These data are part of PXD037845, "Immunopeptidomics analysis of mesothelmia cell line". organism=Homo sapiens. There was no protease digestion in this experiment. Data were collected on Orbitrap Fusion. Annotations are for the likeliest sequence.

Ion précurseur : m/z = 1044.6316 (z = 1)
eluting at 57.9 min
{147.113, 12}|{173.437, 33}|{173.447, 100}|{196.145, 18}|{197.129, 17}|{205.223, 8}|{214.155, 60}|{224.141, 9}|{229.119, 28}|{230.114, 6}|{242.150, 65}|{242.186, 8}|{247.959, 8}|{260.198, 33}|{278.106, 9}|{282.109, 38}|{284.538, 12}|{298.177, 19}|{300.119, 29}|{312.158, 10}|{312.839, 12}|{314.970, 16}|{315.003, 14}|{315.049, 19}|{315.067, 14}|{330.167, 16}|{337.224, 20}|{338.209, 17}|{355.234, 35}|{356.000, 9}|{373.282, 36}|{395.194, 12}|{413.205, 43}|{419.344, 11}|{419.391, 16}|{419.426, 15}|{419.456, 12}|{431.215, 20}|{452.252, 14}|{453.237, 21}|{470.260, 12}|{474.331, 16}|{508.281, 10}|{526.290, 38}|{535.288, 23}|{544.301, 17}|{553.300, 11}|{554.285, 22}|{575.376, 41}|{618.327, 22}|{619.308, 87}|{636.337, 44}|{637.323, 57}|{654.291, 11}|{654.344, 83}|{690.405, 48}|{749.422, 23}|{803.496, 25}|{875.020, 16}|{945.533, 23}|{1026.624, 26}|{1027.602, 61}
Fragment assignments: y1 +K (147.113), y2 +L (260.198), y3 +L (373.282), y4 +T (474.331), y5 +T (575.376), y6 +D (690.405), y7 +I (803.496), b2 +QI (242.150), b3 +I (355.234), b4 +D (470.260), y2-H2O (242.186), b4-H2O (452.252), b4-NH3 (453.237), b5-H2O (553.300), b5-NH3 (554.285), b6-H2O (654.344), a2 (214.155), precursor-H2O (1026.624), precursor-NH3 (1027.602), IDT-H2O internal (312.158), IDT internal (330.167), IDTT internal (431.215)
Best hit: QIIDTTLLK
Estimated confidence: 99%
Not ruled out: none in contention
Mass error: +1.6 ppm
Bonds covered: 7 of 8
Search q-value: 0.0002
From protein: Vam6/Vps39-like protein (VPS39, Q96JC1)
Position in protein: 458-466
Taxon: Homo sapiens
Residues whose order the peaks leave open: Q1-I2